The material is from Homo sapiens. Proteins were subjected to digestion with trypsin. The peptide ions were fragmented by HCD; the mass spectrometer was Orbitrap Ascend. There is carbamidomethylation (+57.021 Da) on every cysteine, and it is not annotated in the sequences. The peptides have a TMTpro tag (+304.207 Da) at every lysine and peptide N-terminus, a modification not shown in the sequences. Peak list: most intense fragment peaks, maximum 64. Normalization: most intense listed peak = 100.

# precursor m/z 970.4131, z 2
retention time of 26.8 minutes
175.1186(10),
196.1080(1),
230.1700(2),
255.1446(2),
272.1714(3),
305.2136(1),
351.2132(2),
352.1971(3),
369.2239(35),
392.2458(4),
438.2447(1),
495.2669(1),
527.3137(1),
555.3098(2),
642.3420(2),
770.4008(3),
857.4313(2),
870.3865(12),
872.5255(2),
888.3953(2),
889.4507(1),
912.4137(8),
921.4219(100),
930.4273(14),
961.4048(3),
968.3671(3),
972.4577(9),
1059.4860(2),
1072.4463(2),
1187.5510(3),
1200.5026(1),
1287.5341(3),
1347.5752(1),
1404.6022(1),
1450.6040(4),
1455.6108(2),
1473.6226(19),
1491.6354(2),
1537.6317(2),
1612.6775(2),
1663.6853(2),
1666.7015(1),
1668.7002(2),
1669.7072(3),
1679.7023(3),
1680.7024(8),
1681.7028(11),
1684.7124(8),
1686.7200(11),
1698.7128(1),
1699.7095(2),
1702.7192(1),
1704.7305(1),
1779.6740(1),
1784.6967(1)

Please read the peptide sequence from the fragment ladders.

The neutral mass calculated from the precursor m/z 970.4131 and charge 2+ is 1938.812 Da.

y-ion series, C-terminus onward, starting at 19.018 (water plus a proton):
y1 175.1186: +156.1008 = R
y2 272.1714: +97.0528 = P
y3 369.2239: +97.0525 = P
y(n) 968.3671: +599.1432 = a stretch of undetermined residues
How far from the last y ion to MH+? 971.45 = a stretch of undetermined residues

b ladder as read from the N-terminus, with a proton (1.007) as the base:
b1 392.2458: +391.2385 = S with the terminal +304.21
b2 555.3098: +163.0640 = Y
b3 642.3420: +87.0322 = S
b4 770.4008: +128.0588 = Q
b5 857.4313: +87.0305 = S
b6 972.4577: +115.0264 = D
b7 1059.4860: +87.0283 = S
b8 1187.5510: +128.0650 = Q
b9 1347.5752: +160.0242 = C(+57.02)
b10 1404.6022: +57.0270 = G

Across the two ladders, b 1404.6022 to the complement of y 369.2239: 167.00 = S(+79.97)

Peptide: SYSQSDSQCGS[+79.9663]PPR | calculated mass: 1938.810 Da.

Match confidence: 99%
Annotated peaks: y1 +R 175.1186 | y2 +P 272.1714 | y3 +P 369.2239 | y8 968.3671 | b1 +S 392.2458 | b2 +Y 555.3098 | b3 +S 642.3420 | b4 +Q 770.4008 | b5 +S 857.4313 | b6 +D 972.4577 | b7 +S 1059.4860 | b8 +Q 1187.5510 | b9 +C 1347.5752 | b10 +G 1404.6022 | y2-NH3 255.1446 | y3-H2O 351.2132 | y3-NH3 352.1971 | y4-H3PO4 438.2447 | y5-H3PO4 495.2669 | y8-H3PO4 870.3865 | y10-H3PO4 1072.4463 | y11-H3PO4 1200.5026 | y12-H3PO4 1287.5341 | y13-H3PO4 1450.6040 | b11-H3PO4 1473.6226 | a2 527.3137 | p-H3PO4^2 921.4219 | p-H2O^2 961.4048 | whole tag 305.2136